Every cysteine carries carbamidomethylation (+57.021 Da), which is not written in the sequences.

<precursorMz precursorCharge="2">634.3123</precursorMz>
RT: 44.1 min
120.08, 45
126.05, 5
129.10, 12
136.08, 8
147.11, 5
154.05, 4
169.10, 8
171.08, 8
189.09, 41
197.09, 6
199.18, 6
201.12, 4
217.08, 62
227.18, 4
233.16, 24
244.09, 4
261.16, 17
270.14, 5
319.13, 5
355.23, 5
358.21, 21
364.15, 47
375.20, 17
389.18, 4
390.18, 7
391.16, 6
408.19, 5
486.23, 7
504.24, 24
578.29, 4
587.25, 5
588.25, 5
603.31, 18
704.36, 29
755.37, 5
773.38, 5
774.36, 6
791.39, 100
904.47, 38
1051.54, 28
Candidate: SEFLSTVENNK
Confidence: confident
PTMs: none | Precursor error: +0.7 ppm | Intensity explained: 77% | Cleavages seen: 9 of 10 | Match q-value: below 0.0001 | From protein: Puromycin-sensitive aminopeptidase (KIW84_070865, A0A9D4ZV57) | Position in protein: 764-774 | Neutral mass: 1266.610 Da | Order taken from the database: S1-E2
Peak assignments:
120.08, 45 <imm. F>
126.05, 5 <n/a>
129.10, 12 <y1-H2O>
136.08, 8 <n/a>
147.11, 5 <y1>
154.05, 4 <n/a>
169.10, 8 <n/a>
171.08, 8 <n/a>
189.09, 41 <a2>
197.09, 6 <n/a>
199.18, 6 <n/a>
201.12, 4 <internal-LS>
217.08, 62 <b2>
227.18, 4 <n/a>
233.16, 24 <n/a>
244.09, 4 <internal-EN>
261.16, 17 <y2>
270.14, 5 <n/a>
319.13, 5 <n/a>
355.23, 5 <n/a>
358.21, 21 <n/a>
364.15, 47 <b3>
375.20, 17 <y3>
389.18, 4 <n/a>
390.18, 7 <n/a>
391.16, 6 <n/a>
408.19, 5 <n/a>
486.23, 7 <y4-H2O>
504.24, 24 <y4>
578.29, 4 <n/a>
587.25, 5 <n/a>
588.25, 5 <n/a>
603.31, 18 <y5>
704.36, 29 <y6>
755.37, 5 <n/a>
773.38, 5 <y7-H2O>
774.36, 6 <y7-NH3>
791.39, 100 <y7>
904.47, 38 <y8>
1051.54, 28 <y9>

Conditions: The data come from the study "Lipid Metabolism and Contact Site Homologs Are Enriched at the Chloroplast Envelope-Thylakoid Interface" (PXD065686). The sample was sourced from Lathyrus oleraceus. Sample conditions: material: chloroplast membrane fraction; extract: sucrose gradient membrane fraction, in-gel tryptic digest. The sample was digested using trypsin. MS instrument: Orbitrap Eclipse.